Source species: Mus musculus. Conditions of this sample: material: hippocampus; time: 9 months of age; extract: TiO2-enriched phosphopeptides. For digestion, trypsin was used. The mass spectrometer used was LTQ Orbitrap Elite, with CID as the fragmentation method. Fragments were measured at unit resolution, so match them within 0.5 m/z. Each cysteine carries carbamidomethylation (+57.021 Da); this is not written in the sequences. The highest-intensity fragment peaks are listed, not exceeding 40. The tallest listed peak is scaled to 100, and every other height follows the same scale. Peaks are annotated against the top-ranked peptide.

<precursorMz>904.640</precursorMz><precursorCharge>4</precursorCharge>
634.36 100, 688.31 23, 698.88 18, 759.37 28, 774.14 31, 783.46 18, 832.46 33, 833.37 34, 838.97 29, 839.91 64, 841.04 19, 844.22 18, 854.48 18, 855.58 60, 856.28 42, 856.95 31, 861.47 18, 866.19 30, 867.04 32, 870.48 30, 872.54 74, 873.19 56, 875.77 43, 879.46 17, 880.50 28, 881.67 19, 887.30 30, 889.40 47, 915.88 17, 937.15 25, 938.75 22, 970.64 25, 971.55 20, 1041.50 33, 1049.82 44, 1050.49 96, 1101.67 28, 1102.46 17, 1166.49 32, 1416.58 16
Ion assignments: 688.31 [y8], 832.46 [y10 +GS], 889.40 [y11 +G], 634.36 [y15²⁺], 698.88 [y16²⁺ +E], 870.48 [y19²⁺ +ETL], 1049.82 [y22²⁺ +PYV], 970.64 [b8], 1041.50 [b9 +A], 1416.58 [b12 +MDE], 759.37 [b13²⁺ +T], 861.47 [y19-H2O²⁺], 1101.67 [b19-H2O²⁺], 880.50 [precursor-H3PO4⁴⁺]
Proposed peptide: LIPLDEECAMDETPYVETLEPGGS[+79.9663]GGSPDGAGGSK (toss-up, 45%) / LIPLDEECAMDETPYVETLEPGGSGGS[+79.9663]PDGAGGSK (toss-up, 40%)
Protein match: Serine/threonine-protein phosphatase 1 regulatory subunit 10 (Ppp1r10, Q80W00)
Residues: 519-553
Organism: Mus musculus